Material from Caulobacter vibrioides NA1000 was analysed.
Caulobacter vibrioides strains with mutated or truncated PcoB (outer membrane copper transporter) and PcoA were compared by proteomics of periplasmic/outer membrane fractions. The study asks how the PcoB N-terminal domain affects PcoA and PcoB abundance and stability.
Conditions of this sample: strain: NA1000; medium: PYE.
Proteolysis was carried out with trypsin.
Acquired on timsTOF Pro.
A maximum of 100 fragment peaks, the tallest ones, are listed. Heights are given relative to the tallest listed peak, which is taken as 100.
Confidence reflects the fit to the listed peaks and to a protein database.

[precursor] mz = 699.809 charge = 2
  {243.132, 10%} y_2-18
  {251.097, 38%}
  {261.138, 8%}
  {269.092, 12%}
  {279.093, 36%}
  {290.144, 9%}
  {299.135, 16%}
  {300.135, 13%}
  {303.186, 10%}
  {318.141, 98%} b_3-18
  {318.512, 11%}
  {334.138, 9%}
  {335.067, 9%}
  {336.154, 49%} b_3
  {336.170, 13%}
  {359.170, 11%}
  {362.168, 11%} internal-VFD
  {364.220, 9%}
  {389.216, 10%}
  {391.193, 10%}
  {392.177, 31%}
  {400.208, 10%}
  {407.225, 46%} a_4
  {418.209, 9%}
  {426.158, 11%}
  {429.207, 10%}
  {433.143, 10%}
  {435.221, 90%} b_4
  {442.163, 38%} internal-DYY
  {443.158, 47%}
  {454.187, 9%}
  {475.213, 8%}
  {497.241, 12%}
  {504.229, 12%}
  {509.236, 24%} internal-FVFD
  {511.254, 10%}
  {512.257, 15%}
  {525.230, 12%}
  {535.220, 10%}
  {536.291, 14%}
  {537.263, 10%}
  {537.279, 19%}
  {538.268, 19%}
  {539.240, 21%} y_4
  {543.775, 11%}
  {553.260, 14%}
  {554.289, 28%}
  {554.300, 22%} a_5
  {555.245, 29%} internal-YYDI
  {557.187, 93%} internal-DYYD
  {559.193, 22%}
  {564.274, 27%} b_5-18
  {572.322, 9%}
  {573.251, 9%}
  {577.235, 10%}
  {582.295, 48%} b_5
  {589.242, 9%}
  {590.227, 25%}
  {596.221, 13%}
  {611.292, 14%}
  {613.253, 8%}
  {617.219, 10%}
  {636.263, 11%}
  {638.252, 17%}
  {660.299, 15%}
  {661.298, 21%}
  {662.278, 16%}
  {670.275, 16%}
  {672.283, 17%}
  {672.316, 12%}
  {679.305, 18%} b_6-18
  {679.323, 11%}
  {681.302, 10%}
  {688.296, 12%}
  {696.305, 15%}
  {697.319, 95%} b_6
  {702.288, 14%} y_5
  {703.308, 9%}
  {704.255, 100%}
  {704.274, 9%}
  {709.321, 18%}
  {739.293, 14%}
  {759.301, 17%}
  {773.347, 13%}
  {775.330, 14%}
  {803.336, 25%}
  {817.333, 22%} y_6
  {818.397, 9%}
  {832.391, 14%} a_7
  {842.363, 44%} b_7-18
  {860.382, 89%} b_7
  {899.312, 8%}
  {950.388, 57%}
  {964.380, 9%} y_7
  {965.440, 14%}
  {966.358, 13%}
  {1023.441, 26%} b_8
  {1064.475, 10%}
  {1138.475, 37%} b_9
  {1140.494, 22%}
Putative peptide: STFVFDYYDIE (secure, 99%)
Chemical formula: C67H87N11O22
Calculated mass: 1397.6027 Da
Bonds covered: 7 of 10
Source protein: TonB-dependent outer membrane receptor ChvT (chvT, A0A0H3CCA6)
Location: 848-858
Taxon: Caulobacter vibrioides
Precursor neutral mass: 1397.603 Da
Order not shown by the fragments: S1-F3, I10-E11